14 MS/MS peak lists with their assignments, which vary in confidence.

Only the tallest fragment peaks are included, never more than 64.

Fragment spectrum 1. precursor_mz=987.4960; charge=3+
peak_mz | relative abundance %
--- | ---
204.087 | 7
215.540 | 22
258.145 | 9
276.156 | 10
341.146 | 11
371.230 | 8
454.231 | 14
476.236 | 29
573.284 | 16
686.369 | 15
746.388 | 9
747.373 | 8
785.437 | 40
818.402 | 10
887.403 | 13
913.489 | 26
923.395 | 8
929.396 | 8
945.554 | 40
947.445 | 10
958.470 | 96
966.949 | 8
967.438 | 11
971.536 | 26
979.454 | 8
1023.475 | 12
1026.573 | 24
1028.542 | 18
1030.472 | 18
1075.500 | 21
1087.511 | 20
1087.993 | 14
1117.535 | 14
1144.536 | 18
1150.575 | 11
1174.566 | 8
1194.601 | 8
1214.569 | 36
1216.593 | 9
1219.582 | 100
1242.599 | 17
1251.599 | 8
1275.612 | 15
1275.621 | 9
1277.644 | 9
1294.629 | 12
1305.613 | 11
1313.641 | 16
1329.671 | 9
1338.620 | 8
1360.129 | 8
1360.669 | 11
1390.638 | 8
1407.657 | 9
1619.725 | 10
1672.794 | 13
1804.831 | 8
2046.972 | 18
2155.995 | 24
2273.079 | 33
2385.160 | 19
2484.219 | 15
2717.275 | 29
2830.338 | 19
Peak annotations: b7 (785.437); y20 (2273.079); y4 (476.236); y24 (2717.275); b8 (913.489); b9 (1026.573); y19-H2O (2155.995); y9 (1075.500); y19++ (1087.511); y25 (2830.338); y22-NH3++ (1242.599); b5 (573.284); y22-NH3 (2484.219); b6 (686.369); y23++ (1294.629); y18++ (1023.475); y2 (276.156); y7 (818.402); y8 (947.445); b23++ (1277.644); y2-H2O (258.145); y11 (1275.621); y10 (1174.566); y6 (747.373); y12 (1390.638); y17++ (966.949); y16 (1804.831); b3 (371.230)
Best hit: KLESDLVQIQGEVEDTVQEARN[+0.9840]AEEK via the M+2 peak
Confidence in the match: 0.90
Close rivals: -
Neutral mass: 2959.466 Da (M+2 peak)
Residues whose order the peaks leave open: S4-D5, G11-E14, R21-N22, E25-K26

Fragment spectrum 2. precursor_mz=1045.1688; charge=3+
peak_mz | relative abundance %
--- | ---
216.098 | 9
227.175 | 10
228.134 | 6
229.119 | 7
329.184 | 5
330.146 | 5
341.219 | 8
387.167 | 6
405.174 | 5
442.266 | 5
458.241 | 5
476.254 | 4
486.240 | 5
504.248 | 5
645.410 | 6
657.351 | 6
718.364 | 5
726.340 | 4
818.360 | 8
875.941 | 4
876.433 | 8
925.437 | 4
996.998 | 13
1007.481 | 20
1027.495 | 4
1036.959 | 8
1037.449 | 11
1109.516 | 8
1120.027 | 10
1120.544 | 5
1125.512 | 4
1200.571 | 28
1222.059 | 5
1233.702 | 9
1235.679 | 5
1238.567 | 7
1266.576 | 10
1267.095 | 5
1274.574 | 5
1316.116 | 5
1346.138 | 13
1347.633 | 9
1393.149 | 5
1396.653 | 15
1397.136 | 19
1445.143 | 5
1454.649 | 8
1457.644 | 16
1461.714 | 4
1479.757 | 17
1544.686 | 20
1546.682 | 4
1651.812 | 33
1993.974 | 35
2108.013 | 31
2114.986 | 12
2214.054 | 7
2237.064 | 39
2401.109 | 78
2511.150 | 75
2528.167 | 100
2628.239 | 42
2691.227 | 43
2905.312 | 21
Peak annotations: y21 (2528.167); y21-NH3 (2511.150); y22 (2691.227); y19 (2237.064); y14 (1651.812); y18 (2108.013); y20++ (1200.571); b8-H2O (1007.481); y12 (1479.757); y23++ (1396.653); y22++ (1346.138); y17++ (996.998); b2 (227.175); int(NT) (216.098); b3 (341.219); y5 (645.410); int(LN) (228.134); b4 (442.266); int(LNT) (329.184); y10 (1235.679); y24-NH3++ (1445.143); y15++ (875.941)
Best hit: LLNTYQYEDNQVGDEDAFSREPFILR via the M+1 peak
Confidence in the match: 0.99
Close rivals: -
Neutral mass: 3132.485 Da (M+1 peak)
Residues whose order the peaks leave open: N10-Q11, G13-D14, E15-D16, A17-E21, P22-R26

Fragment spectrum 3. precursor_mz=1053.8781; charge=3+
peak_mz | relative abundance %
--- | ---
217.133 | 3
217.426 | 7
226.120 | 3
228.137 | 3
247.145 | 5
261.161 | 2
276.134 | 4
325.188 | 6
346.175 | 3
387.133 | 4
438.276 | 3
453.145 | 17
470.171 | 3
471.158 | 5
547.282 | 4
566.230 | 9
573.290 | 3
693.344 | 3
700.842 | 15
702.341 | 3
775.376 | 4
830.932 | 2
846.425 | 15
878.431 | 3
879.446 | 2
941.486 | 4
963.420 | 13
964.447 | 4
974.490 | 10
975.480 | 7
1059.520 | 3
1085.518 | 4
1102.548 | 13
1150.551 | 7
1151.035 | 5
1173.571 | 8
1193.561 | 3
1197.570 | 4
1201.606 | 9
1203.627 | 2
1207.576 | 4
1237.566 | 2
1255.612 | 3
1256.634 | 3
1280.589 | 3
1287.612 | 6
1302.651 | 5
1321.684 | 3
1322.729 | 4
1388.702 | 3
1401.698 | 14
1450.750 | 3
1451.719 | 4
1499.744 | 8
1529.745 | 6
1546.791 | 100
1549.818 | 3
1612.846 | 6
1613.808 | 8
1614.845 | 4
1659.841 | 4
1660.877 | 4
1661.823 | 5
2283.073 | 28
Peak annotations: y14 (1546.791); y8 (846.425); b12++ (700.842); y10 (1102.548); b8 (963.420); y9 (974.490); y11 (1201.606); b10 (1173.571); b13 (1499.744); y14-NH3 (1529.745); b11 (1287.612); b14 (1612.846); int(PLN) (325.188); y12 (1302.651); y15 (1659.841); y5 (547.282); int(FQ) (276.134); y10-NH3 (1085.518); int(PFT) (346.175); int(QP) (226.120)
Best hit: DDTKPMFQPLNLVIPFTVQQGELSGEVR via the M+1 peak
Confidence in the match: 0.90
Close rivals: -
Neutral mass: 3158.612 Da (M+1 peak)
Residues whose order the peaks leave open: D1-Q8, P9-L10, P15-F16, G21-L23, S24-R28

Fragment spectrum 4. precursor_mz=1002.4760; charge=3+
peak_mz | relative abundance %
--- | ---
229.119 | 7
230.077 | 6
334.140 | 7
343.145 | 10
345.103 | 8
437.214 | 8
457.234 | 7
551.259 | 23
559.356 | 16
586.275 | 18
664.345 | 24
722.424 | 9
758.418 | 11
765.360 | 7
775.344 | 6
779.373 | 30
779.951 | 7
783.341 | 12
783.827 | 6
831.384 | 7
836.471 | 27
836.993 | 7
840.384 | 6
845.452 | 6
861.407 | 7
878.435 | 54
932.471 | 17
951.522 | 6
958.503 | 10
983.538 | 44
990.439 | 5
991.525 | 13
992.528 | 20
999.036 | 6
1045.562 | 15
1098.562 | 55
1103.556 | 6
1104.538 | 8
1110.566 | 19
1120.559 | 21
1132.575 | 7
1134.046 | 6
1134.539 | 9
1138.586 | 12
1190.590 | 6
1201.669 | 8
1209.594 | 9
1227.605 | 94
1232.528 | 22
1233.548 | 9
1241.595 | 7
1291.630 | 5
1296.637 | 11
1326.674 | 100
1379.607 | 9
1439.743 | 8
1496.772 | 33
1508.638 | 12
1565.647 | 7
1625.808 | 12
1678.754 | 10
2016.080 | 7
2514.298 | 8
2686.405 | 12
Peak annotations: y11 (1326.674); y10 (1227.605); y9 (1098.562); y15-NH3++ (878.435); y8 (983.538); y13 (1496.772); y7 (836.471); b9 (1232.528); b4 (586.275); y5 (559.356); b12++ (783.341); b11 (1508.638); y14 (1625.808); b13 (1678.754); y10-H2O (1209.594); y6 (722.424); b10 (1379.607); y12 (1439.743); int(NWR) (457.234); int(VE) (229.119); int(FEG) (334.140); b12 (1565.647); b7 (990.439)
Best hit: ENWRPFC[+57.0215]NQFEGIVEDFNYGTLLR via the M+1 peak
Confidence in the match: 0.99
Close rivals: -
Neutral mass: 3004.406 Da (M+1 peak)
Residues whose order the peaks leave open: E1-R4, P5-C7, N8-Q9, G20-R24

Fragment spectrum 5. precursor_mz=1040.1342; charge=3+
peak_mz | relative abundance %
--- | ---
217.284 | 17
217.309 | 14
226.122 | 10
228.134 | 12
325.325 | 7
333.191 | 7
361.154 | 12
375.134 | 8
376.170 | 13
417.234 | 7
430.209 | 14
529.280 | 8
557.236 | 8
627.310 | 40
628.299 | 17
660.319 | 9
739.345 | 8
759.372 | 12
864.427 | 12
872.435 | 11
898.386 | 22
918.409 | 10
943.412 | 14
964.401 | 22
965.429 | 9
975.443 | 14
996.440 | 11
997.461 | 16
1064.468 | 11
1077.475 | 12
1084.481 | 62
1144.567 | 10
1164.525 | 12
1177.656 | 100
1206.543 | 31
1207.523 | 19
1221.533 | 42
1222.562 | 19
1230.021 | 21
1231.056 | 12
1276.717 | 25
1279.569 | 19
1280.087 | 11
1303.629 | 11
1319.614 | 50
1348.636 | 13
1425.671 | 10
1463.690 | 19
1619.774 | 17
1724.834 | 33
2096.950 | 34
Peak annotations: y10 (1084.481); y11 (1221.533); y21 (2096.950); y8 (898.386); b11-H2O (1207.523); y9 (997.461); y20++ (975.443); int(PFGQ) (430.209); b3 (376.170); y18++ (918.409); b6 (660.319); int(PFGQV) (529.280)
Best hit: MPFGQVMTEFGGAGSGGWVHSVC[+57.0215]FSASGNR via the M+1 peak
Confidence in the match: 0.90
Close rivals: -
Neutral mass: 3117.381 Da (M+1 peak)
Residues whose order the peaks leave open: M1-F3, G4-V6, M7-E9, A13-V19, C23-R30

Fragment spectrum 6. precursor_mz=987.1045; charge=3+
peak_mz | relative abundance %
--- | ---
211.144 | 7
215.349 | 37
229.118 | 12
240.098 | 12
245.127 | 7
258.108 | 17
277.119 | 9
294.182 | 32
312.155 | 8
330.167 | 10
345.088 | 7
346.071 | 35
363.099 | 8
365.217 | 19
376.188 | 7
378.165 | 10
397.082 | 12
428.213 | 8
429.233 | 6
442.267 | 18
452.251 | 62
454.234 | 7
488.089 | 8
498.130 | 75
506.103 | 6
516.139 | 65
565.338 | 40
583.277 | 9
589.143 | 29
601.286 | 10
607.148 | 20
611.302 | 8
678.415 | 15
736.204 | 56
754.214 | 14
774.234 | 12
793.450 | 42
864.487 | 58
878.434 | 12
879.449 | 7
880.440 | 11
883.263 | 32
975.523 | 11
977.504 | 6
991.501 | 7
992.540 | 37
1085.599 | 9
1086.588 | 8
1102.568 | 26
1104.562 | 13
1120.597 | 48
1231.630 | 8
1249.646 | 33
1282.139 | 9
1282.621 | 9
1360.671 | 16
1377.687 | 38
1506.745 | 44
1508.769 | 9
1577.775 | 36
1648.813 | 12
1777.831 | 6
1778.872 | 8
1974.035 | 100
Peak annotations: y4 (452.251); y8 (864.487); b6-H2O (736.204); y10 (1120.597); y13 (1506.745); y7 (793.450); y5 (565.338); y12 (1377.687); y9 (992.540); y14 (1577.775); b3 (346.071); y11 (1249.646); b7 (883.263); y2 (294.182); b5-H2O (589.143); y10-H2O (1102.568); b5 (607.148); y3 (365.217); int(EQ) (258.108); y12-NH3 (1360.671); y6 (678.415); b6 (754.214); int(EQ-H2O) (240.098); int(EV) (229.118); y15 (1648.813); y16-H2O++ (880.440); y9-NH3 (975.523); int(TFE) (378.165); int(EVT) (330.167); int(FE) (277.119); y11-H2O (1231.630); int(QADI) (428.213); int(DSC[+57.0215]) (363.099); b4-H2O (488.089); int(EVT-H2O) (312.155); int(DSC[+57.0215]-H2O) (345.088); int(FEV) (376.188); b4 (506.103); int(EVTV) (429.233); y16 (1777.831)
Best hit: C[+39.9949]DSC[+57.0215]TFEVTVEAAEQEQQADILSAFK
Confidence in the match: 0.70
Close rivals: something else - 0.30
Neutral mass: 2958.292 Da

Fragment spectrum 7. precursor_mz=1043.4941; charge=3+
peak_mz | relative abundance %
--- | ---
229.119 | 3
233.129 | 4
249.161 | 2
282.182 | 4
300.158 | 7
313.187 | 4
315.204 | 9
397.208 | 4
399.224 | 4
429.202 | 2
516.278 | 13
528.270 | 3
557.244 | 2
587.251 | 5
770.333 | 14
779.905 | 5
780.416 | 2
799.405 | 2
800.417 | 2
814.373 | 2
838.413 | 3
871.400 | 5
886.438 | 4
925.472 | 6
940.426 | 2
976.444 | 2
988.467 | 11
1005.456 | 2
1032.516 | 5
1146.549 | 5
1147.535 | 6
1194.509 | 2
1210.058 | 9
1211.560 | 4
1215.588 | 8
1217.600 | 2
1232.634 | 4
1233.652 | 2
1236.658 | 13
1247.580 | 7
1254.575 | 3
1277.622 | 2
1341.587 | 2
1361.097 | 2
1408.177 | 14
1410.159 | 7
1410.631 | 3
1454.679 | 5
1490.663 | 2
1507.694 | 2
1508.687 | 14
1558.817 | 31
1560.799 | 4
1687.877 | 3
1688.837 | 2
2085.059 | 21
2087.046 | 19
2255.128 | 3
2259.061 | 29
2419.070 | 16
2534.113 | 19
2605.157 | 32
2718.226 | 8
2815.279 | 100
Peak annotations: y24 (2815.279); y22 (2605.157); y19 (2259.061); y21 (2534.113); y20 (2419.070); y16++ (988.467); y20++ (1210.058); y9 (1215.588); y23 (2718.226); int(LAD) (300.158); b3 (313.187); int(PLAD) (397.208); int(PLA) (282.182)
Best hit: VNVPLADC[+57.0215]PADFTSRPGDYENTLFIC[+57.0215]R via the M+1 peak
Confidence in the match: 0.90
Close rivals: -
Neutral mass: 3127.460 Da (M+1 peak)
Residues whose order the peaks leave open: V1-V3, P9-D11, F12-D18, Y19-R27

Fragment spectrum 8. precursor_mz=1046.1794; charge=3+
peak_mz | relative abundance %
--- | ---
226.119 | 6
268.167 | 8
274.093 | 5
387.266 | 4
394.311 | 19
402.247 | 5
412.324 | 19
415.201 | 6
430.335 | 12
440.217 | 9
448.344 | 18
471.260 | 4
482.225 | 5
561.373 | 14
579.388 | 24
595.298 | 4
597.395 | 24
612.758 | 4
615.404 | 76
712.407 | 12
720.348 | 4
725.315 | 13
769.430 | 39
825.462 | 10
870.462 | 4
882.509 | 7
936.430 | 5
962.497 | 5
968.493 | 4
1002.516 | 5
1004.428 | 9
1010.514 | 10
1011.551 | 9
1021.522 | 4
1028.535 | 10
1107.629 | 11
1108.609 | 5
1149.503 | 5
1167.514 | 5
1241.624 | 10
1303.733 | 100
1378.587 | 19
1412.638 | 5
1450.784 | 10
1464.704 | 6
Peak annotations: y11 (1303.733); b13-H2O (1378.587); y9 (1107.629); y12 (1450.784); b9 (1004.428); int(PVDQ) (440.217); b3-H2O (268.167); y15++ (870.462); b5 (471.260)
Best hit: ATIANM[+15.9949]C[+57.0215]PEYGATAAFFPVDQISIQYLK via the M+1 peak
Confidence in the match: 0.40
Close rivals: ATIANMC[+57.0215]P[+15.9949]EYGATAAFFPVDQISIQYLK via the M+1 peak - 0.15; something else - 0.45
Neutral mass: 3135.516 Da (M+1 peak)

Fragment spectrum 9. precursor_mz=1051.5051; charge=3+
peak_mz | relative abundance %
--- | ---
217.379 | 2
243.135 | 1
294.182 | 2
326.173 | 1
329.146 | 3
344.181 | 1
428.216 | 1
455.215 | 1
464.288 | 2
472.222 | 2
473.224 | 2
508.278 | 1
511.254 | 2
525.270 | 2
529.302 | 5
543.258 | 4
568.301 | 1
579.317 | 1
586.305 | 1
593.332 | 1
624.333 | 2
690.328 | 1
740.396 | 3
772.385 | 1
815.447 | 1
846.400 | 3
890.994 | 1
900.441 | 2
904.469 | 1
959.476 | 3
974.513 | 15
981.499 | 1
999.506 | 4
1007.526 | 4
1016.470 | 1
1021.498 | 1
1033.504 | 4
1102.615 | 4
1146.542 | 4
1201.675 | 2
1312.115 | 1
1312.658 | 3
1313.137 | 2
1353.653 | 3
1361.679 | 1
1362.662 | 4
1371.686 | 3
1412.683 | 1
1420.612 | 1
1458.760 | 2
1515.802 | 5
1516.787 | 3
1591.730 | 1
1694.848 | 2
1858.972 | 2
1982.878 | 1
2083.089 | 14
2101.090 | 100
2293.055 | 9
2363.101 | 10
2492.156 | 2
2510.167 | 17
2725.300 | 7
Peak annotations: y22 (2510.167); y21 (2363.101); y5 (529.302); y20++ (1146.542); y24++ (1362.662); y12 (1353.653); b4 (329.146); b7-H2O (624.333); y22-H2O (2492.156); b6-H2O (511.254); b5 (428.216); b24++ (1312.115)
Best hit: AGAEVTIFAPDVEMMHVVNHC[+57.0215]EGKPVADK via the M+1 peak
Confidence in the match: 0.90
Close rivals: -
Neutral mass: 3151.493 Da (M+1 peak)
Residues whose order the peaks leave open: A1-E4, T6-I7, P10-V17, V18-K24, P25-K29

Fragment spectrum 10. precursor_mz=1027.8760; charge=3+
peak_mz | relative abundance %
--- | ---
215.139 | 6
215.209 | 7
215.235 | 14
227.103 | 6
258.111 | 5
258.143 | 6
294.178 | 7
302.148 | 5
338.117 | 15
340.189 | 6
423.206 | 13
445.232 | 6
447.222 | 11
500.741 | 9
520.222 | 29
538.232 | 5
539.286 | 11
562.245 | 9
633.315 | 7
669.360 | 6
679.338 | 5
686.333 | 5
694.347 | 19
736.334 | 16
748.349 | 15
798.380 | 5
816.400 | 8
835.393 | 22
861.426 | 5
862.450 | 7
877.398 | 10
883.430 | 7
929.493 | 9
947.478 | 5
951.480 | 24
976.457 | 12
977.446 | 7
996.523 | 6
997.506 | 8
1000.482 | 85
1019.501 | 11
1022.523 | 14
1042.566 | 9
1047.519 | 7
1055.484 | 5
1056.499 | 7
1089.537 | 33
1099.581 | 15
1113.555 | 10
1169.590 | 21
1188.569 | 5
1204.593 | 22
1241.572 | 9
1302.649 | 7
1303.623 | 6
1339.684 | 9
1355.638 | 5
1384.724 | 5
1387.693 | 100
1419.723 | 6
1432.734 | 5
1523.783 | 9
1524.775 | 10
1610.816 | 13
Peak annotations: y10 (1000.482); y16 (1610.816); y4-NH3 (447.222); y11 (1113.555); y15 M+1 (1524.775); y15 (1523.783); y10++ (500.741); y8 (816.400); y17++ (862.450); int(PEL) (340.189); b10 (996.523); y8-H2O (798.380)
Best hit: VPTASDIQALC[+57.0215]SILSPELALPSGSHASTTR via the M+2 peak
Confidence in the match: 0.55
Close rivals: something else - 0.45
Neutral mass: 3080.606 Da (M+2 peak)

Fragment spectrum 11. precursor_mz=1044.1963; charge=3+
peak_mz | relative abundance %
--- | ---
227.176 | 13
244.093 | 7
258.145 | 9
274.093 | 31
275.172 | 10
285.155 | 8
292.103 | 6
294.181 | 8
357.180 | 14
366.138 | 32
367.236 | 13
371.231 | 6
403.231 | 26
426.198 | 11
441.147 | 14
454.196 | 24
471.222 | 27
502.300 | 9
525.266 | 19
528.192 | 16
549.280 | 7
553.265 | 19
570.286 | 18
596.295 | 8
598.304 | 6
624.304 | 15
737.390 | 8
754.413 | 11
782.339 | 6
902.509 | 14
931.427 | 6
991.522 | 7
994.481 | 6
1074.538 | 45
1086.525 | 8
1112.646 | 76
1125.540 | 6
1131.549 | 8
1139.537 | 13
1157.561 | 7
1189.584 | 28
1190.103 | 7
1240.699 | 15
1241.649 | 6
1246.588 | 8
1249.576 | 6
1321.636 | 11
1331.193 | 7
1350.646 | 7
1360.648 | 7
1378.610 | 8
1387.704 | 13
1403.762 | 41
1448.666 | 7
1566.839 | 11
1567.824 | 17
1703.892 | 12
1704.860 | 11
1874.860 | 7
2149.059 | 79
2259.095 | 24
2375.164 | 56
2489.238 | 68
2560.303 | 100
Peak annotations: y23 (2560.303); y11 (1112.646); y22 (2489.238); y19++ (1074.538); y13 (1403.762); b5 (471.222); y5 (403.231); y20-H2O (2259.095); b5-NH3 (454.196); b6-NH3 (553.265); b6 (570.286); b7-NH3 (624.304); y12 (1240.699); y9 (902.509); b4 (357.180); y15 (1703.892); y14 (1566.839); b8 (754.413); y3 (275.172); y6 (502.300); y3-NH3 (258.145); b8-NH3 (737.390); int(NVA) (285.155); int(EN) (244.093); b22-NH3++ (1249.576); int(TLVG) (371.231)
Best hit: VGAENVAIVEPSEMHYYQPIWTLVGAGAK via the M+1 peak
Confidence in the match: 0.99
Close rivals: -
Neutral mass: 3129.567 Da (M+1 peak)
Residues whose order the peaks leave open: V1-E4, V9-E10, P11-M14, P19-I20, W21-L23, G25-A26, G27-K29

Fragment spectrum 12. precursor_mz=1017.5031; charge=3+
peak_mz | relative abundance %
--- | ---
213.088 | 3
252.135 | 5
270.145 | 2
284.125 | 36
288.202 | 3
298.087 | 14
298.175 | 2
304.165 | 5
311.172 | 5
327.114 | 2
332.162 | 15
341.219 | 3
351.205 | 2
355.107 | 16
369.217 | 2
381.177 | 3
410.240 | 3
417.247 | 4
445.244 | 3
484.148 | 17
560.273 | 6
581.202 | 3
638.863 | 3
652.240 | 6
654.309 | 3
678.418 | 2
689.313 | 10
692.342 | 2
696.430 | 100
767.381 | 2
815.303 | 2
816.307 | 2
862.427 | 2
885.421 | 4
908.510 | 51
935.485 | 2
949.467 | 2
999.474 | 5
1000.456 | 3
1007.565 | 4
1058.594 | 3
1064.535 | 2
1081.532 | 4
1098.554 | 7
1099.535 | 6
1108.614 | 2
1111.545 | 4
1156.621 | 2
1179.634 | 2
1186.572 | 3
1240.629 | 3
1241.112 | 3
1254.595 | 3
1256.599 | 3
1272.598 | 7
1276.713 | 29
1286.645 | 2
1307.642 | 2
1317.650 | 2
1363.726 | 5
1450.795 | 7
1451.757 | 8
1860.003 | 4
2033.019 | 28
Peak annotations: y6 (696.430); y8 (908.510); int(PGE) (284.125); y12 (1276.713); int(PAY) (332.162); int(PAYIDE) (689.313); y14 (1450.795); int(PAYID) (560.273); y13 (1363.726); int(PVN) (311.172); int(PAT-H2O) (252.135); y9 (1007.565); y18 (1860.003); y12++ (638.863); int(PAYI) (445.244); int(PGEP) (381.177); int(PVNV) (410.240); int(PD) (213.088); int(PAT) (270.145); y6-H2O (678.418); y10 (1108.614); int(TVP) (298.175)
Best hit: C[+57.0215]GPGEPAYIDEPVNVSSPATVPDPPELLK via the M+2 peak
Confidence in the match: 0.90
Close rivals: -
Neutral mass: 3049.487 Da (M+2 peak)
Residues whose order the peaks leave open: C1-E11, P12-V15, P18-A19, P22-D23, P24-K29

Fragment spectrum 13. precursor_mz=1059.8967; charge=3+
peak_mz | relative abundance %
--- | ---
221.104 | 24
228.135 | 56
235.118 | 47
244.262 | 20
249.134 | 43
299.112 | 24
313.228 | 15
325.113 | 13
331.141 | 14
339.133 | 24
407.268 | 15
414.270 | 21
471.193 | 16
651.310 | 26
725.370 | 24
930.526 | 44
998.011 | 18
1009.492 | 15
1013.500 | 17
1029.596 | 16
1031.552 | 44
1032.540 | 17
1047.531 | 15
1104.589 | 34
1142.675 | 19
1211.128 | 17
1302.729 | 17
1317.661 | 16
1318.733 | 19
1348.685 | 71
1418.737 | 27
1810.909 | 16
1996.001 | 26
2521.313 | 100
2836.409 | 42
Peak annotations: y22 (2521.313); b3 (228.135); y9 (1031.552); y25 (2836.409); y25++ (1418.737); y17++ (998.011); y15 (1810.909); y18++ (1047.531); y3 (407.268)
Best hit: AGVLDSLTNVLVALYEETEKPNNALDFIK via the M+1 peak
Confidence in the match: 0.90
Close rivals: -
Neutral mass: 3176.668 Da (M+1 peak)
Residues whose order the peaks leave open: A1-V3, D5-L7, T8-L11, A13-L14, Y15-K20, P21-D26, F27-K29

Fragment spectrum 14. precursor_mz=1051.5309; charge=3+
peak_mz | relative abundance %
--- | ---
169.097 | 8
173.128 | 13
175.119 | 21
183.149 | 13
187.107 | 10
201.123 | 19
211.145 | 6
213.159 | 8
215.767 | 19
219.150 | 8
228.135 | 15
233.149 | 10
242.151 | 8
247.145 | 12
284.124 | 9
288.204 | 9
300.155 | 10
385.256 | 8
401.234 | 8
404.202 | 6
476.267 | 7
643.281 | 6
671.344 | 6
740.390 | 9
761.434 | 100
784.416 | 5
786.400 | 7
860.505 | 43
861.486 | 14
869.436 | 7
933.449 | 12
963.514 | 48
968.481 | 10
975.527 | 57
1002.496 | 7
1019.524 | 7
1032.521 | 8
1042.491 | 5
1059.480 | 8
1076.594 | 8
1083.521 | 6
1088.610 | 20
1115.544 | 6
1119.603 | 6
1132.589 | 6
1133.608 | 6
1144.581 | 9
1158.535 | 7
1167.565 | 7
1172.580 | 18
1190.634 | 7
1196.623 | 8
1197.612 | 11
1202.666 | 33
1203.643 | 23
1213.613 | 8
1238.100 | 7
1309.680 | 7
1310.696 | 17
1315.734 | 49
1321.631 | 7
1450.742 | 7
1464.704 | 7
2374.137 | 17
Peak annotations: y6 (761.434); y8 (975.527); y11 (1315.734); y7 (860.505); y10 (1202.666); y1 (175.119); y9 (1088.610); b2 (201.123); b22-NH3 (2374.137); int(IN) (228.135); a2 (173.128); int(ALD) (300.155); int(SV) (187.107); y2 (288.204); int(SV-H2O) (169.097); b10 (1059.480); int(VI) (213.159); b11 (1158.535); b12 (1321.631); b7 (671.344); b8 (784.416)
Best hit: TVAQAEALDC[+57.0215]VYDVDSVINLDVPFQTIR via the M+1 peak
Confidence in the match: 0.99
Close rivals: -
Neutral mass: 3151.571 Da (M+1 peak)
Residues whose order the peaks leave open: T1-V2, A3-A7, D9-C10, D13-V17, P23-T26

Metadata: Sample: Danio rerio. Homogenized mandible tissue protein (200 µg) digested by FASP with LysC and trypsin, C18 desalted; nanoUPLC 180 min reversed-phase gradient on Q Exactive HF, positive ESI, Top15 data-dependent HCD. The proteins were cleaved with trypsin. For these measurements the instrument was Q Exactive HF. Fragment peaks have been charge-reduced to 1+ wherever their charge could be determined.